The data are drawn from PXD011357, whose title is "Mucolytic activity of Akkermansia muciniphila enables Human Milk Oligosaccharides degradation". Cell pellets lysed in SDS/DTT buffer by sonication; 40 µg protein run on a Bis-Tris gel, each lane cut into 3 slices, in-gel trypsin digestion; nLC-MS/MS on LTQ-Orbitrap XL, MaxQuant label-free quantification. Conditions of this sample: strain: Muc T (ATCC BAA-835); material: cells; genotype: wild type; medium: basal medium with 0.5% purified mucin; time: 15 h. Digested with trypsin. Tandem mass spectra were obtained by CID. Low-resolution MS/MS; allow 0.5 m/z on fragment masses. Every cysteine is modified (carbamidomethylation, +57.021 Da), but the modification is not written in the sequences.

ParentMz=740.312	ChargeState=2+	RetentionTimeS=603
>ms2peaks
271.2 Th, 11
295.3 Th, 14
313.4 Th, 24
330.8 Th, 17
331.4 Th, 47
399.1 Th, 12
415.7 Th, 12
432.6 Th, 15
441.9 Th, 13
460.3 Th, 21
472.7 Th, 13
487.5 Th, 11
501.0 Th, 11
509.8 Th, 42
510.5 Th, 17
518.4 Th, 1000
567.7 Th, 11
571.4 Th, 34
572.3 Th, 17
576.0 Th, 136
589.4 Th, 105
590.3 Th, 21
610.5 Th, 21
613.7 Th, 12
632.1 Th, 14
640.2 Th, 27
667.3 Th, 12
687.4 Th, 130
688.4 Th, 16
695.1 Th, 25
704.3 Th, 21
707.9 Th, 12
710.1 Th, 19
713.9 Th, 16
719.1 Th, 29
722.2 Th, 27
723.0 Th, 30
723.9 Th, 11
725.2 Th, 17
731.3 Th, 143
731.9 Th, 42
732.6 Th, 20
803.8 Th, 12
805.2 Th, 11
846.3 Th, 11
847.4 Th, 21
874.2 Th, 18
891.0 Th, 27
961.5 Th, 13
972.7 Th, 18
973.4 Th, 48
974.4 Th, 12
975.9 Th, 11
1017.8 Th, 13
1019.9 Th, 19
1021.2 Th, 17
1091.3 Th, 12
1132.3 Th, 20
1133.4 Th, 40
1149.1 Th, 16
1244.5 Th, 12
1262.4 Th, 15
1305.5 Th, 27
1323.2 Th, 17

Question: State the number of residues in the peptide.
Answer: Peptide length = 12 residues.

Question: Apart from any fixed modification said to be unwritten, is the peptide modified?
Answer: Negative.

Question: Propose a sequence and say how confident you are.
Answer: SLEDGNCDEERR, secure, 99%

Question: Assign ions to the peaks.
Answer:
313.4	y2-H2O
331.4	y2
460.3	y3
518.4	y8++
571.4	y4-H2O
576.0	y9++
589.4	y4
590.3	y4 isotope
640.2	y10++
687.4	y5-NH3
688.4	y5-NH3 isotope
704.3	y5
731.3	precursor-H2O++
847.4	y6-NH3
1133.4	y9-NH3
1305.5	b11

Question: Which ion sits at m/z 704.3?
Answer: The peak at m/z 704.3 is y5: the last 5 residues (DEERR), charge 1+.